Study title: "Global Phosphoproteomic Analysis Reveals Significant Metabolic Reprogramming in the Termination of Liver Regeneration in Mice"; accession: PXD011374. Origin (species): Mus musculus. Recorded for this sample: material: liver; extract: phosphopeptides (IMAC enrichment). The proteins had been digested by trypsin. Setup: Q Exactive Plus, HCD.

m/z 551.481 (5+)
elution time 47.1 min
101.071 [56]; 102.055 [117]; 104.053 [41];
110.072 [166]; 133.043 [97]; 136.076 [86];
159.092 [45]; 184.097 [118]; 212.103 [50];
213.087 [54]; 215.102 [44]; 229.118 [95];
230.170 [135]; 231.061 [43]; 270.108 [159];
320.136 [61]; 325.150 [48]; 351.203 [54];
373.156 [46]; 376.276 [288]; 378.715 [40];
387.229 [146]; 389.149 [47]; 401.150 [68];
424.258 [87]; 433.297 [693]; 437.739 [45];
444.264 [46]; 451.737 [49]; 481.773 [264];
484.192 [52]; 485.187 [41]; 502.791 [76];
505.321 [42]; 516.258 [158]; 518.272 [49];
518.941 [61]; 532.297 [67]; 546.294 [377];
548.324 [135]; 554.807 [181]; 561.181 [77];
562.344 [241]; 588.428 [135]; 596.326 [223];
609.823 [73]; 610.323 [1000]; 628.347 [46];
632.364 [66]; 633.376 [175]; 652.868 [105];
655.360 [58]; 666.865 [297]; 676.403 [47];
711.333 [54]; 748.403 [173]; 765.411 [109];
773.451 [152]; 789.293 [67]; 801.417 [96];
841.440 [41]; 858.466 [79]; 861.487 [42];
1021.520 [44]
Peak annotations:
101.071 Q immonium
102.055 E immonium
104.053 M immonium
133.043 C(cam) immonium
213.087 int. PD
229.118 int. ID
230.170 tag ion
270.108 int. PDG
376.276 y1+
389.149 int. C[+57.0215]ID
401.150 int. PDGM
424.258 b3++
433.297 y2+
481.773 b4++
546.294 b5++
561.181 int. PDGMC[+57.0215]
562.344 y3+
610.323 b6++
633.376 y4+
666.865 b7++
711.333 y11++
748.403 y5+
801.417 b10++
861.487 y6+
1021.520 y7+
Interpretation: [+229.1629]-MEK[+229.1629]DEQIPDGMC[+57.0215]IDAEGK[+229.1629]
Reliability: near certain, 99%
Calculated mass: 2752.3690 Da
Share of listed intensity explained: 60%
Backbone bonds with an ion: 13 of 17
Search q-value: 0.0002
From protein: Regucalcin (Rgn, Q64374)
Location: 196-213
Taxon: Mus musculus
Precursor neutral mass: 2752.369 Da
Order not shown by the fragments: M1-K3, P8-G10